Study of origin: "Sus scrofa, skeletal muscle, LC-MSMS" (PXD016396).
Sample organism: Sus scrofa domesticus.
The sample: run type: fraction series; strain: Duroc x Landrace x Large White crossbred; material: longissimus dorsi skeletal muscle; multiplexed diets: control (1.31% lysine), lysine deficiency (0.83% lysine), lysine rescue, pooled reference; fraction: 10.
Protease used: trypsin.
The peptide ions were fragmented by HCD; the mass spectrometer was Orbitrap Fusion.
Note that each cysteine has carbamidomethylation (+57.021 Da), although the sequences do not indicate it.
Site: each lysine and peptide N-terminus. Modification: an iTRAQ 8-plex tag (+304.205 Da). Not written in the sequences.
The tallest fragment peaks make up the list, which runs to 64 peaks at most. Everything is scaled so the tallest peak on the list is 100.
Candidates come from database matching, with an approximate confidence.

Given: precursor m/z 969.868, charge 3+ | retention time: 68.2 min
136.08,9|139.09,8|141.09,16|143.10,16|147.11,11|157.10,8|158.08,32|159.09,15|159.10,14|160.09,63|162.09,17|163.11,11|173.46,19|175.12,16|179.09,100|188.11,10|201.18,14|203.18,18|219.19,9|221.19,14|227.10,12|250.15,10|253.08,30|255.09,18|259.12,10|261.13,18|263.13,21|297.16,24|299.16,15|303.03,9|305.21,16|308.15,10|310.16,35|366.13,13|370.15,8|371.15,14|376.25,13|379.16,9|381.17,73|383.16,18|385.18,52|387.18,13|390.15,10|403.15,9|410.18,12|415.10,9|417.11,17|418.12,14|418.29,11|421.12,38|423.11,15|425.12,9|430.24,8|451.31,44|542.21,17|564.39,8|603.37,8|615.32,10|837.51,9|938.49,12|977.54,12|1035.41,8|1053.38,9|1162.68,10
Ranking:
1. ALNLTCIVWGDPTPEVSWLK [90%]
Molecular formula: C120[13C]14H211N31[15N]2O36S | Calculated monoisotopic mass: 2906.5826 Da | Intensity explained: 10% | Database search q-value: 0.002 | Precursor neutral mass: 2906.582 Da
Peak labels: imm. W 159.09, b1 376.25, y1 451.31, y2 564.39, b3 603.37, y4 837.51, b6 977.54, y7 1162.68